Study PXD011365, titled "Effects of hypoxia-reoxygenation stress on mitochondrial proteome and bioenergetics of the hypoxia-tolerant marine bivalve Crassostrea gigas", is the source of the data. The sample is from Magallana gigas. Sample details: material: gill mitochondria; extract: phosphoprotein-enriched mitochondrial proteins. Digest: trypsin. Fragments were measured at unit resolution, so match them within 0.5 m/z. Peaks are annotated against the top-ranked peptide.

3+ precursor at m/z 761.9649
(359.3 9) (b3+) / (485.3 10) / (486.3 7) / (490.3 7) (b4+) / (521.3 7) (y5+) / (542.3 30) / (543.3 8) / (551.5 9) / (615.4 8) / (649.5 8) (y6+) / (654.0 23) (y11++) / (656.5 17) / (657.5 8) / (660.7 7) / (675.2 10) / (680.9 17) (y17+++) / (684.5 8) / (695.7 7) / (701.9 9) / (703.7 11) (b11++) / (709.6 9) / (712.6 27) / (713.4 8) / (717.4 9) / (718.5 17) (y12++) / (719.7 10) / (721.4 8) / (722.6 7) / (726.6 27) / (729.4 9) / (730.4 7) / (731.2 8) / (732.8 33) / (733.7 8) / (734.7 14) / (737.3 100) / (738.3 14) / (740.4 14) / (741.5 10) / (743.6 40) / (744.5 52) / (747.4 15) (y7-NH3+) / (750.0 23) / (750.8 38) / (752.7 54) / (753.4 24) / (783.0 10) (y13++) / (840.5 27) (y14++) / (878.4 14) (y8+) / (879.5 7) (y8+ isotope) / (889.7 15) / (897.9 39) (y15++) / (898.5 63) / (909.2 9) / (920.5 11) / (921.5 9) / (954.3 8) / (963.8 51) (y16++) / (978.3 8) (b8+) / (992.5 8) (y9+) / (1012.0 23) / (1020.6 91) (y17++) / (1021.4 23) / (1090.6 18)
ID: DENMDDEEKWNNDQSASEK, probability 0.90
PTMs: none; Chemical formula: C90H134N26O42S; Mass error: -6.2 ppm; Share of listed intensity explained: 30%; Backbone bonds with an ion: 11 of 18; Observed mass: 2282.873 Da